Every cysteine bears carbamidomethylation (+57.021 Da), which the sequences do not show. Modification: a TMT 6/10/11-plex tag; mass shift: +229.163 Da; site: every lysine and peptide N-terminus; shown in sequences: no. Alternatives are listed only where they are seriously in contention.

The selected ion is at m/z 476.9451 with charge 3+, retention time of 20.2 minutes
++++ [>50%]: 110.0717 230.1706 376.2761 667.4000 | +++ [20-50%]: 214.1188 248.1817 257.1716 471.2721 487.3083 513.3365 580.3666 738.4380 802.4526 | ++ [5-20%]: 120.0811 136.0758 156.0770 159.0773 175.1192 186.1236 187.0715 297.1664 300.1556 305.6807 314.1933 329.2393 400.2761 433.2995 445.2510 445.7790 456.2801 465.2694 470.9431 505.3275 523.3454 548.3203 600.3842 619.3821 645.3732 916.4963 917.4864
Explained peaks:
* 110.0717 = imm. H
* 159.0773 = internal-AS
* 230.1706 = intact tag
* 257.1716 = y2++
* 305.6807 = y3-NH3++
* 314.1933 = y3++
* 329.2393 = b1
* 376.2761 = y1
* 400.2761 = b2
* 470.9431 = parent-H2O+++
* 471.2721 = parent-NH3+++
* 487.3083 = b3
* 513.3365 = y2
* 802.4526 = b6
* 916.4963 = b7
Sequence: VASLSDNHK, probability 99%
Backbone bonds with an ion: 6 of 8 | From protein: m-AAA protease-interacting protein 1, mitochondrial (Maip1, Q6AY04) | Position in protein: 183-191 | Protein's organism: Rattus norvegicus | Residues the ladder does not order: L4-D6

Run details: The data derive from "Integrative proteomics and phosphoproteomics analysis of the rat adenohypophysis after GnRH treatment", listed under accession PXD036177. Species sampled: Rattus norvegicus. Experimental condition: material: adenohypophysis; multiplexed conditions: negative control and GnRH (gonadorelin) treated. Digestion was done with trypsin. Fragmentation: HCD; instrument: Q Exactive HF.